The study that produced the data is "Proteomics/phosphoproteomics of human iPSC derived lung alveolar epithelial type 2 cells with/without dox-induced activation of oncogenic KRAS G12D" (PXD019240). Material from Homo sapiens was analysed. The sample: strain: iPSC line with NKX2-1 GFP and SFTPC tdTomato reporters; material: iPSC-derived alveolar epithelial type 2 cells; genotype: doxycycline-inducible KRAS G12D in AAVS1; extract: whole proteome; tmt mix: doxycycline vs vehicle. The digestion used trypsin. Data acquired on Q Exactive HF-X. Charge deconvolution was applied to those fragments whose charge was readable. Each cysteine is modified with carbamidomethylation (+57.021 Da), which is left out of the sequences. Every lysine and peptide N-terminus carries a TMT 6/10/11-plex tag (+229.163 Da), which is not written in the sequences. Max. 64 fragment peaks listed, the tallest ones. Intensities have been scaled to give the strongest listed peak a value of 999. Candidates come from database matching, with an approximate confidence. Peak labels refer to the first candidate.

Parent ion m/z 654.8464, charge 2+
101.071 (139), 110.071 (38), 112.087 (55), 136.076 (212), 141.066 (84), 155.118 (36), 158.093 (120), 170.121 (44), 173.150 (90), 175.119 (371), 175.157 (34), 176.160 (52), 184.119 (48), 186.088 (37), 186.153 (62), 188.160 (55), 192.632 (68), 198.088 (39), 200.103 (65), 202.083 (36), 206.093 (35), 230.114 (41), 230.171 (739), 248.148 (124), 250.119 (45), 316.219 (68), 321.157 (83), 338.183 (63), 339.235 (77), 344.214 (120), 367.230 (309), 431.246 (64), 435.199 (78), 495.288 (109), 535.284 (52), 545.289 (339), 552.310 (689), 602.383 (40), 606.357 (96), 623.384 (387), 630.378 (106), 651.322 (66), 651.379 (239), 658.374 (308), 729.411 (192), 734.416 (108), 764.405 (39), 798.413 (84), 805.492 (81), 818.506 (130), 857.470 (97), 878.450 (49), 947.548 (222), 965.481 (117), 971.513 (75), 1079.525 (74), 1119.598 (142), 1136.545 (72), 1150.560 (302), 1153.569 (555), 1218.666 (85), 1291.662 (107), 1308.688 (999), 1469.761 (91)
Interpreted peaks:
y1 +R 175.119
y2 +Y 338.183
y5 +AQN 651.322
y6 +I 764.405
y7 +N 878.450
y8 +S 965.481
b1 +N 344.214
b2 +S 431.246
b3 +N 545.289
b4 +I 658.374
b5 +A 729.411
b6 +Q 857.470
b7 +N 971.513
y1-NH3 158.093
y2-NH3 321.157
y3-NH3 435.199
a1 316.219
a4 630.378
precursor 1308.688
Imm-Q 101.071
Imm-R-NH3 112.087
Imm-Y 136.076
cleaved tag 230.171
Call: NSNIAQNYR (high, 99%)
Modified residues: only the fixed ones
Chemical formula: C52[13C]4H90N17[15N]O18
Theoretical neutral mass: 1307.6785 Da
Precursor mass error: -0.2 ppm
From protein: Protein MTSS 2 (MTSS2, Q765P7)
Measured neutral mass: 1307.678 Da
Residues the ladder does not order: none